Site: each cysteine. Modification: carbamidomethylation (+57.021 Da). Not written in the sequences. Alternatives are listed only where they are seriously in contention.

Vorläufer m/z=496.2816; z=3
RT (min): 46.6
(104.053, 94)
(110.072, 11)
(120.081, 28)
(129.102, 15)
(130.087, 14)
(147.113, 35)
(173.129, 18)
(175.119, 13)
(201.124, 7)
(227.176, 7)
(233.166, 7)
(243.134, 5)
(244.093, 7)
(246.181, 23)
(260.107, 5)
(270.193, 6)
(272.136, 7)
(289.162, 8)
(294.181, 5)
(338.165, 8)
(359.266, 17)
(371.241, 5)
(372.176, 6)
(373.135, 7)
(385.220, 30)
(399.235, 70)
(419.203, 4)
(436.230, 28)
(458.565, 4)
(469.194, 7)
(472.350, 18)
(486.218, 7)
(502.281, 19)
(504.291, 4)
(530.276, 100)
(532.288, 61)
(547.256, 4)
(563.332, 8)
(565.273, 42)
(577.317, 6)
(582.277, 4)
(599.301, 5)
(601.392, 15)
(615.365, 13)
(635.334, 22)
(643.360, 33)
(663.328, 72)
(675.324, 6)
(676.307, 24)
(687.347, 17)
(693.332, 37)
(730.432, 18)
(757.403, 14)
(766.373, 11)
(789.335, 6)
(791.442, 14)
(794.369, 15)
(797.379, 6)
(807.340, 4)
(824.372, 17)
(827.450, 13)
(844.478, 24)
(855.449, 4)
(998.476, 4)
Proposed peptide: RLEMLNEELLVK 99%
Chemical formula: C65H115N17O20S | Monoisotopic mass: 1485.8225 Da | Share of listed intensity explained: 50% | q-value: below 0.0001 | Protein: Chaperone protein ClpB (clpB, Q7N788) | Residues: 440-451 | Organism: Photorhabdus laumondii
Explained peaks: 104.053 imm M, 129.102 y1-H2O, 130.087 y1-NH3, 147.113 y1, 227.176 internal-LL, 243.134 internal-LE, 244.093 internal-NE, 246.181 y2, 270.193 b2, 359.266 y3, 371.241 a3, 372.176 internal-EEL, 373.135 internal-NEE, 399.235 b3, 472.350 y4, 486.218 internal-LNEE, 502.281 a4, 530.276 b4, 601.392 y5, 615.365 a5, 643.360 b5, 730.432 y6, 757.403 b6, 827.450 y7-NH3, 844.478 y7
Likely co-fragmented peptide: RLDFMMQEFNR, charge 3, m/z 496.24; its peaks: 175.119 y1, 289.162 y2, 385.220 b3, 436.230 y3, 532.288 b4, 565.273 y4, 663.328 b5, 693.332 y5, 794.369 b6, 824.372 y6

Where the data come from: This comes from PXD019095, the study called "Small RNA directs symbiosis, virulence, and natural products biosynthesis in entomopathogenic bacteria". Sample from Photorhabdus laumondii. Enzyme used for proteolysis: trypsin. Mass spectrometer: Q Exactive.